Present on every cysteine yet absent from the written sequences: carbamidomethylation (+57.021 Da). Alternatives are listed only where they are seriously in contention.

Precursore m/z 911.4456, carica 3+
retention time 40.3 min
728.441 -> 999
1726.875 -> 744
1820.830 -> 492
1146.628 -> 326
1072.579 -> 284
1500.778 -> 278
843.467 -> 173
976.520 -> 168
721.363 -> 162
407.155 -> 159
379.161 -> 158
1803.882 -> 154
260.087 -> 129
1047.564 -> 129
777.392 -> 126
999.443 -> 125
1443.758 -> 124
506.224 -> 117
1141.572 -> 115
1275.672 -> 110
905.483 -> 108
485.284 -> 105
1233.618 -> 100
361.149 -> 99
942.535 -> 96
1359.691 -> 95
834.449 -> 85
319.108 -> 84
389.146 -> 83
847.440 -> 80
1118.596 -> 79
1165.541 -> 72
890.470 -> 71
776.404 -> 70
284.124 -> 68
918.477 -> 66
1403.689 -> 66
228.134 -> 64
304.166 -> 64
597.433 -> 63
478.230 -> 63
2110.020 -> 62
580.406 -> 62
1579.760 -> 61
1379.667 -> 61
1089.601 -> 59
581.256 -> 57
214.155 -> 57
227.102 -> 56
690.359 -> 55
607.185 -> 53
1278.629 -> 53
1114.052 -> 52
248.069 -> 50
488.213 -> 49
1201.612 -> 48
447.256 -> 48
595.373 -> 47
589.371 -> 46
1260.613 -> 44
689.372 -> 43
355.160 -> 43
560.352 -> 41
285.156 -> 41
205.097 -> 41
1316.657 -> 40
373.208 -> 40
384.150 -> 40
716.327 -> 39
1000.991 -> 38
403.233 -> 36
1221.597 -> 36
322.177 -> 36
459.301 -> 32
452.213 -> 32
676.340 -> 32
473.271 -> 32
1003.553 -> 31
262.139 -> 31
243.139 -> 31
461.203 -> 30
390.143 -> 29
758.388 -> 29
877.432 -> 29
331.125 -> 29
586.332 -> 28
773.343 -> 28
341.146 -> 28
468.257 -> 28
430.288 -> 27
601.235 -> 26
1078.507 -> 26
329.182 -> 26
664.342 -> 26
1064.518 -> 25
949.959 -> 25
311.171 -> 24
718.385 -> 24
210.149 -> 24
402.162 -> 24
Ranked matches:
1. SDGFVVQTGDPEGPAEGFVDPATGKVR | 0.99
Elemental formula: C119H182N32O42; Error: +2.2 ppm; Matched intensity: 53%; Bond coverage: 16 of 26; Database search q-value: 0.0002; Stretches of unproven order: S1-G3, Q7-T8, G9-D10, P11-E12, P14-A15, P21-A22, G24-R27
Ions assigned: y4 (459.301); y5 (560.352); y7 (728.441); y8 (843.467); y9 (942.535); y10 (1089.601); y11 (1146.628); y12 (1275.672); y14 (1443.758); y15 (1500.778); y17 (1726.875); y19^2+ (949.959); y21^2+ (1064.518); y22^2+ (1114.052); b3 (260.087); b4 (407.155); b5 (506.224); y10-17 (1072.579); y21-18 (2110.020); b4-18 (389.146); b5-18 (488.213); b7-17 (716.327); a4 (379.161); a5 (478.230); int(GF) (205.097); int(PE) (227.102); int(VQ) (228.134); int(PEG) (284.124); int(GFV) (304.166); int(VQT-18) (311.171); int(VQT) (329.182); int(EGPA) (355.160); int(QTGD) (402.162); int(GFVV) (403.233); int(PEGPA) (452.213); int(PEGPAE) (581.256)
Likely also present: AVNASM[+15.9949]DAAAAIGNEVFR (2+), giving b3 (285.156); y5 (664.342); y6 (721.363); y7 (834.449); y8 (905.483); y9 (976.520); y11 (1118.596); y12 (1233.618)

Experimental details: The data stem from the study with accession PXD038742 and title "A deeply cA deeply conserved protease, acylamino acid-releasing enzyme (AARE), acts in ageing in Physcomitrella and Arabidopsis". The sample: organism: Physcomitrella patens. Digestion of the proteins employed trypsin. Acquired on Q Exactive.